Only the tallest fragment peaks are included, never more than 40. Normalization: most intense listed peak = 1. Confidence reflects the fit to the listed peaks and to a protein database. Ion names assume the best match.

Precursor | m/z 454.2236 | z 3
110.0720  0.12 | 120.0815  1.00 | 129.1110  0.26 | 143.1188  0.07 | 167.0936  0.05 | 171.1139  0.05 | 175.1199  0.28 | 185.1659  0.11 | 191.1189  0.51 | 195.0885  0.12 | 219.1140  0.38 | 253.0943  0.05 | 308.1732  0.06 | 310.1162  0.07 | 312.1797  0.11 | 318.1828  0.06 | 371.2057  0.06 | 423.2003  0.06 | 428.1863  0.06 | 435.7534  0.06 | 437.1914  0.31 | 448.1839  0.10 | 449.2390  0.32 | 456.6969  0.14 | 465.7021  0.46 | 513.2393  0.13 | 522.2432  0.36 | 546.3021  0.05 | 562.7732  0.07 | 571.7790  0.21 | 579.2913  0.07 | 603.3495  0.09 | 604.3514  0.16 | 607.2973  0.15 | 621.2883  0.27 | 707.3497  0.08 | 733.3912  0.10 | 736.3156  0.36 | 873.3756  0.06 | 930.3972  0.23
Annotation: 175.1199: y1 +R | 312.1797: y2 +H | 449.2390: y3 +H | 621.2883: y5 +GD | 736.3156: y6 +D | 873.3756: y7 +H | 437.1914: y7++ | 930.3972: y8 +G | 465.7021: y8++ | 522.2432: y9++ +L | 571.7790: y10++ +V | 607.2973: y11++ +A | 219.1140: b2 +FA | 318.1828: b3 +V | 428.1863: y7-H2O++ | 456.6969: y8-H2O++ | 513.2393: y9-H2O++ | 562.7732: y10-H2O++ | 191.1189: a2 | 143.1188: internal AV-CO | 167.0936: internal GH-CO | 171.1139: internal AV | 195.0885: internal GH | 253.0943: internal HD | 308.1732: internal LGH | 310.1162: internal GHD | 423.2003: internal LGHD | 110.0720: imm H | 120.0815: imm F
First choice: FAVLGHDGDHHR
Confidence in the match: 99%
Next best: -
Elemental formula: C59H85N21O17
Theoretical neutral mass: 1359.6432 Da
Matched intensity: 84%
Cleavages seen: 10 of 11
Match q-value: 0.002
Protein: Monophenol monooxygenase protein (RHE_PD00076, Q8KIL0)
Protein's organism: Rhizobium etli
Precursor neutral mass: 1359.649 Da

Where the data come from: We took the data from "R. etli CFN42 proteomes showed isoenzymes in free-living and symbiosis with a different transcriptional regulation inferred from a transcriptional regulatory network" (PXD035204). Sample species: Rhizobium etli CFN 42. Recorded for this sample: strain: CFN42; material: bacteroids from root nodules; setting: symbiosis with Phaseolus vulgaris; time: 18 days post-inoculation. Cleavage enzyme: trypsin. Instrument: LTQ (fragmentation by HCD).